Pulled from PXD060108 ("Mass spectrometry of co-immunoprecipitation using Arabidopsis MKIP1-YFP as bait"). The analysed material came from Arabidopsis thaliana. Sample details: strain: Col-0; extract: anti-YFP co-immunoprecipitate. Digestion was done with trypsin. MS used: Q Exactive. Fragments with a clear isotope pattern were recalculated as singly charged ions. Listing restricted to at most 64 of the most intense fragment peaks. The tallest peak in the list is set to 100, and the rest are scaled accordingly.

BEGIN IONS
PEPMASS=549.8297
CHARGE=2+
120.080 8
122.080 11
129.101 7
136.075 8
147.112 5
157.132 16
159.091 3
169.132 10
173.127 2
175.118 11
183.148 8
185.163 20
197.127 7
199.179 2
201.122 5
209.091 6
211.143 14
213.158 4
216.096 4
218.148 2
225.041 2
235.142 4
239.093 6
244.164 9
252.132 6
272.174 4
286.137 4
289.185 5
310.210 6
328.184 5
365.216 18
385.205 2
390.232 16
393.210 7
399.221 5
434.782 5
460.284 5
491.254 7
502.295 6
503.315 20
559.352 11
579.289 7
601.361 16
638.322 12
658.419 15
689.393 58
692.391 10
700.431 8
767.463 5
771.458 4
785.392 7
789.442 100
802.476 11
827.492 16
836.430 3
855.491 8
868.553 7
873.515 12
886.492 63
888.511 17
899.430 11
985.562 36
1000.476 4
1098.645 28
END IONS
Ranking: {"IVDAVVVLDR": "almost certain, 99%"}
Modified residues: none
Elemental formula: C49H87N13O15
Calculated mass: 1097.6445 Da
Precursor mass error: +0.4 ppm
Matched intensity: 27%
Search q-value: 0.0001
Source protein: Small ribosomal subunit protein mS86 (RBG6, Q9FZ84)
Measured neutral mass: 1097.645 Da
Peak annotations: {"175.12": "y1 +R", "502.30": "y4 +VLD", "601.36": "y5 +V", "700.43": "y6 +V", "886.49": "y8 +DA", "985.56": "y9 +V", "213.16": "b2 +IV", "328.18": "b3 +D", "399.22": "b4 +A", "185.16": "a2", "1098.65": "parent", "286.14": "internal-VDA", "385.21": "internal-VDAV"}